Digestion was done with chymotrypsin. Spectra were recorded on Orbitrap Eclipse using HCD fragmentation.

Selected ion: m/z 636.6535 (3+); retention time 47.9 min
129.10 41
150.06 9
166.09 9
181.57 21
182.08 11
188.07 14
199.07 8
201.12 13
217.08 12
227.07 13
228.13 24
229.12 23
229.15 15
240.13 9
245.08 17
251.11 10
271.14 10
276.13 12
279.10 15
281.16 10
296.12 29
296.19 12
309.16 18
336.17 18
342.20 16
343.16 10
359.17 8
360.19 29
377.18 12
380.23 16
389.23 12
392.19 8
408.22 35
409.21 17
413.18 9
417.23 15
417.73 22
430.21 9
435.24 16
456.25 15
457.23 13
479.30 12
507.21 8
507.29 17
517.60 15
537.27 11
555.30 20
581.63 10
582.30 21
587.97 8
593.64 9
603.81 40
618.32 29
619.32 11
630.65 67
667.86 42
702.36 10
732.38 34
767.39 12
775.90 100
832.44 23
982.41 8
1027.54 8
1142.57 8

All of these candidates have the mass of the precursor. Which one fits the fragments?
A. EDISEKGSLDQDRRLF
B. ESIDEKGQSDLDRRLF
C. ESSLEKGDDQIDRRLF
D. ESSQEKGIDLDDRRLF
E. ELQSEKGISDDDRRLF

The peptide is EDISEKGSLDQDRRLF (A). Matches among the b and y ions: 9 for A, 6 for B, 3 for C, 4 for D and 2 for E.

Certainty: 99%
Annotated peaks: 166.09 [y1], 217.08 [a2], 227.07 [b2-H2O], 245.08 [b2], 296.19 [y4^2+], 417.73 [y6^2+], 517.60 [y13^3+], 555.30 [y14^3+], 593.64 [y15^3+], 603.81 [y10^2+], 630.65 [prec-H2O^3+], 667.86 [y11^2+], 732.38 [y12^2+], 767.39 [y13-NH3^2+], 775.90 [y13^2+], 832.44 [y14^2+]